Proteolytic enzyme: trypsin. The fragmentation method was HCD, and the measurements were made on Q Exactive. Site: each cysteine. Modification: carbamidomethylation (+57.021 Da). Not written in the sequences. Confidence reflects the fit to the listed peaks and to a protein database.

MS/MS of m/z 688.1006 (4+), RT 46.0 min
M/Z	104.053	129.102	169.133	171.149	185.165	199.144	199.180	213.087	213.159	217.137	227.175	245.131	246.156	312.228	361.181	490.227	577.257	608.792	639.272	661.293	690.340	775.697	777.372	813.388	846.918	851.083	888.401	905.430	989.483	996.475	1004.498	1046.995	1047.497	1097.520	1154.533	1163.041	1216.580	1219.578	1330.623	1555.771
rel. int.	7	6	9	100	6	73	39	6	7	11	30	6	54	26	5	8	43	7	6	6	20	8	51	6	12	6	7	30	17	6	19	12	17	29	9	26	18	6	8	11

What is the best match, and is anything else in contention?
{"VVLLMTDGIDHPKNPDVQSISEDAR": "high, 99%"}

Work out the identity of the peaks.
104.05 = imm(M); 171.15 = a2+; 185.17 = internal-VL-CO; 199.14 = b2+; 199.18 = internal-LL-CO; 213.09 = internal-PD; 213.16 = internal-VL; 217.14 = internal-LM-CO; 227.18 = internal-LL; 245.13 = internal-LM; 246.16 = y2+; 312.23 = b3+; 361.18 = y3+; 490.23 = y4+; 577.26 = y5+; 608.79 = y11++; 690.34 = y6+; 775.70 = y21+++; 777.37 = y7+; 813.39 = y22+++; 846.92 = y15++; 851.08 = y23+++; 888.40 = y8-NH3+; 905.43 = y8+; 989.48 = y18++; 1004.50 = y9+; 1047.00 = y19++; 1047.50 = y19++ isotope; 1097.52 = y20++; 1154.53 = y21-NH3++; 1163.04 = y21++; 1216.58 = y11+; 1219.58 = y22++; 1330.62 = y12+; 1555.77 = y14+

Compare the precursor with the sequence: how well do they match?
Theoretical m/z 688.1011; mass error -0.7 ppm.